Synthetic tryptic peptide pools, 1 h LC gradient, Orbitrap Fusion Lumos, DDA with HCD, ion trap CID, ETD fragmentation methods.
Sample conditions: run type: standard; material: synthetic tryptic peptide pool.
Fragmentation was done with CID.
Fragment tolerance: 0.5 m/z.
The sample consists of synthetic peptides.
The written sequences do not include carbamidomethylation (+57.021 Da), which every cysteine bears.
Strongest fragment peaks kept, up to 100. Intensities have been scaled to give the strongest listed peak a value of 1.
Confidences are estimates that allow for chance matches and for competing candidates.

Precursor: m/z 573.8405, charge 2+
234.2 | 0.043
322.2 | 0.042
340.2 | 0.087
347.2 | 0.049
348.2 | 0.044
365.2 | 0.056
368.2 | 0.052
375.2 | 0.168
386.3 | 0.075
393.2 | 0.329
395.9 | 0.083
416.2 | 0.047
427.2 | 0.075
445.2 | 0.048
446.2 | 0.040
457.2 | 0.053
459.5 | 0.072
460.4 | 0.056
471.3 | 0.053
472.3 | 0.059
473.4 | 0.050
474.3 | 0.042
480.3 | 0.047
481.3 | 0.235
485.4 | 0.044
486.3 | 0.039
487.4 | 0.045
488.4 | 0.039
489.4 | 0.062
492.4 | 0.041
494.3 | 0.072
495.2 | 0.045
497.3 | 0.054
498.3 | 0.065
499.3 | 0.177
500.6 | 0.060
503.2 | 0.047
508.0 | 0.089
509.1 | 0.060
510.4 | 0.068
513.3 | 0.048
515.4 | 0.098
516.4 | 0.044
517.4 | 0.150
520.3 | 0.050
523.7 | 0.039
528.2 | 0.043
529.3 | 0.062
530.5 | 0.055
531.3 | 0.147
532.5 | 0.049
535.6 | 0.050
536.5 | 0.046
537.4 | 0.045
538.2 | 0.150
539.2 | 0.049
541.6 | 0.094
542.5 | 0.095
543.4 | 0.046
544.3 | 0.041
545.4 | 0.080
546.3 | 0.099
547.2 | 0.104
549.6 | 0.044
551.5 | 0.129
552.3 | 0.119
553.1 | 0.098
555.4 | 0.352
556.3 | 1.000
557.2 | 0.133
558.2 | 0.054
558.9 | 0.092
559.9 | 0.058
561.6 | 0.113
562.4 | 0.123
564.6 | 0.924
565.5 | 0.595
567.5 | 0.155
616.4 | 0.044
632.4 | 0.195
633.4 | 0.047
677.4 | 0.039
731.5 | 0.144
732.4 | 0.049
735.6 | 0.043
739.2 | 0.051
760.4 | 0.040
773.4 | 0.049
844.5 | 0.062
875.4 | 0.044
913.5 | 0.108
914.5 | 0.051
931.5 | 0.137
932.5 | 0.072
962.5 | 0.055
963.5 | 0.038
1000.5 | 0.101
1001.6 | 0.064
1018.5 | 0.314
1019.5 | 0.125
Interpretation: KSSLVTPSISK
Assignment confidence: 99%
Could also be: none in contention
Elemental formula: C50H91N13O17 | Calculated mass: 1145.6656 Da | Matched intensity: 28% | Cleavages seen: 9 of 10 | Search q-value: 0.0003 | Precursor neutral mass: 1145.666 Da
Peak annotations:
* 234.2 = y2
* 347.2 = y3
* 497.3 = b5-H2O
* 498.3 = b5-NH3
* 513.3 = y5-H2O
* 515.4 = b5
* 516.4 = b5 iso1
* 531.3 = y5
* 532.5 = y5 iso1
* 564.6 = p-H2O^2
* 616.4 = b6
* 632.4 = y6
* 633.4 = y6 iso1
* 731.5 = y7
* 732.4 = y7 iso1
* 844.5 = y8
* 913.5 = b9
* 931.5 = y9
* 932.5 = y9 iso1
* 1000.5 = b10
* 1018.5 = y10
* 1019.5 = y10 iso1